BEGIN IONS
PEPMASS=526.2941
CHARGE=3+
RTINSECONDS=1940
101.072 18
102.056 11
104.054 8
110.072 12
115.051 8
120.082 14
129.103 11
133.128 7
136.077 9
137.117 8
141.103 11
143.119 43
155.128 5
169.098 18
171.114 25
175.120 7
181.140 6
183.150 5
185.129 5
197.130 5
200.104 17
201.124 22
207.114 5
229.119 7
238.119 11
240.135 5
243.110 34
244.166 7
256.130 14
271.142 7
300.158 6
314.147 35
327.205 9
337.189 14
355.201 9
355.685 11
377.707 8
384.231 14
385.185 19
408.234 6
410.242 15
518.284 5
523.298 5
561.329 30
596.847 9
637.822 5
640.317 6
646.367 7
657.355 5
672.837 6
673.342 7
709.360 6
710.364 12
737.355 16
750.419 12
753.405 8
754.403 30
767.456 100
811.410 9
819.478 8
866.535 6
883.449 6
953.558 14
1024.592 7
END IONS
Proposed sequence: (carb)-AQAAAPASVPAQAPKR
Probability correct: 99%
Modified residues: carbamylation on the N-terminus
Theoretical neutral mass: 1575.8481 Da
Error: +7.8 ppm
Share of listed intensity explained: 41%
Protein: Large ribosomal subunit protein eL29 (RPL29, P47914)
Interpreted peaks: [(101.072, "imm. Q"), (115.051, "b(1)"), (175.120, "y(1)"), (238.119, "PAS-H2O internal"), (240.135, "AAP internal"), (243.110, "b(2)"), (256.130, "PAS internal"), (271.142, "QAA internal"), (314.147, "b(3)"), (355.201, "PASV internal"), (384.231, "y(7)++"), (385.185, "b(4)"), (561.329, "y(11)++"), (596.847, "y(12)++"), (767.456, "y(7)"), (953.558, "y(9)"), (1024.592, "y(10)")]

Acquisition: The sample was prepared from Homo sapiens. Conditions of this sample: extract: whole proteome; method: triplex SILAC (light/medium/heavy), basic reversed-phase fractionation, Q Exactive; silac mix: light DMSO, medium lenalidomide 1 uM, heavy lenalidomide 10 uM; fraction: 16. Proteins were cut into peptides with trypsin. Fragmentation was done with HCD.